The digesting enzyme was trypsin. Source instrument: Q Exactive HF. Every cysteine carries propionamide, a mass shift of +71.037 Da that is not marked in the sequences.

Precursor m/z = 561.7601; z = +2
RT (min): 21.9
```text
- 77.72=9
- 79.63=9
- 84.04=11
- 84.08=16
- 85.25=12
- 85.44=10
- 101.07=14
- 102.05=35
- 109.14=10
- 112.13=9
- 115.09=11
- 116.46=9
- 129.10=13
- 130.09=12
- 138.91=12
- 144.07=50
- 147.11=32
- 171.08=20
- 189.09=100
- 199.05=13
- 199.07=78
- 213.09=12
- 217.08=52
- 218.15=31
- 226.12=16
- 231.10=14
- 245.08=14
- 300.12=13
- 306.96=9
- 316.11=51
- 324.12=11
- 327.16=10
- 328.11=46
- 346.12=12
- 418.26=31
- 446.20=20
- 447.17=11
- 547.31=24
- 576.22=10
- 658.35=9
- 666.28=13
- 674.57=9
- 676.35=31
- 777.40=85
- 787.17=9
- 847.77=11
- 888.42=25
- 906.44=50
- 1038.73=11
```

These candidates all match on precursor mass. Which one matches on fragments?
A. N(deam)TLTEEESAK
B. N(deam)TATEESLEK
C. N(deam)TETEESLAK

Option C, N(deam)TETEESLAK.

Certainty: confident
Interpreted peaks: [(84.04, "imm E-H2O"), (84.08, "imm K-NH3"), (102.05, "imm E"), (129.10, "y1-H2O"), (130.09, "y1-NH3"), (147.11, "y1"), (189.09, "a2"), (199.07, "b2-H2O"), (213.09, "internal TE-H2O"), (217.08, "b2"), (218.15, "y2"), (231.10, "internal TE"), (328.11, "b3-H2O"), (346.12, "b3"), (418.26, "y4"), (447.17, "b4"), (547.31, "y5"), (576.22, "b5"), (676.35, "y6"), (777.40, "y7"), (888.42, "y8-H2O"), (906.44, "y8")]